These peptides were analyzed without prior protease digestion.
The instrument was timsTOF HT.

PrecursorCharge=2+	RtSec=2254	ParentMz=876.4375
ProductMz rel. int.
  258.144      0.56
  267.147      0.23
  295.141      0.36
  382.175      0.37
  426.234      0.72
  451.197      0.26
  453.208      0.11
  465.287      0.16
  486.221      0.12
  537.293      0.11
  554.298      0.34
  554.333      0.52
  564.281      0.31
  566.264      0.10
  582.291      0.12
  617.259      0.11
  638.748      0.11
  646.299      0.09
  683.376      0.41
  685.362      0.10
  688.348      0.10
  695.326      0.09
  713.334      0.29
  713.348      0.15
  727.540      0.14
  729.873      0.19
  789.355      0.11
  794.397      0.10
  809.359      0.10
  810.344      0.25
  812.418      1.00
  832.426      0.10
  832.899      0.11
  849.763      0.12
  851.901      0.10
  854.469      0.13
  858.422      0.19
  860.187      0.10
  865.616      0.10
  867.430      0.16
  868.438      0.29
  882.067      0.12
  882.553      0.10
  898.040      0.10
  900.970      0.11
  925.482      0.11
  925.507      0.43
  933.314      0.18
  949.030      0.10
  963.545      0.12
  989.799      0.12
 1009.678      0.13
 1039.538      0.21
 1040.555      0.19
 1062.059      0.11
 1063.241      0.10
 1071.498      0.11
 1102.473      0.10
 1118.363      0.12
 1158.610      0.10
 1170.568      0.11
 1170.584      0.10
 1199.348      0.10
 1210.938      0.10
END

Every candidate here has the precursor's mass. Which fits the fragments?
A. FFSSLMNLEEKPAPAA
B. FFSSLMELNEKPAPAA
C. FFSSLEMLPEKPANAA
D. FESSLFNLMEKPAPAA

Selected: A, FFSSLMNLEEKPAPAA.

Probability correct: 0.99
Fragment matches:
y3: 258.144
y5: 426.234
y6: 554.333
y7: 683.376
y8: 812.418
y9: 925.507
y10: 1039.538
y11: 1170.584
b2: 295.141
b3: 382.175
b5: 582.291
b6: 713.334
y6-NH3: 537.293
y8-H2O: 794.397
b4-H2O: 451.197
b5-H2O: 564.281
b6-H2O: 695.326
b7-H2O: 809.359
b7-NH3: 810.344
a2: 267.147
a5: 554.298
prec-H2O++: 867.430
NLEE internal: 486.221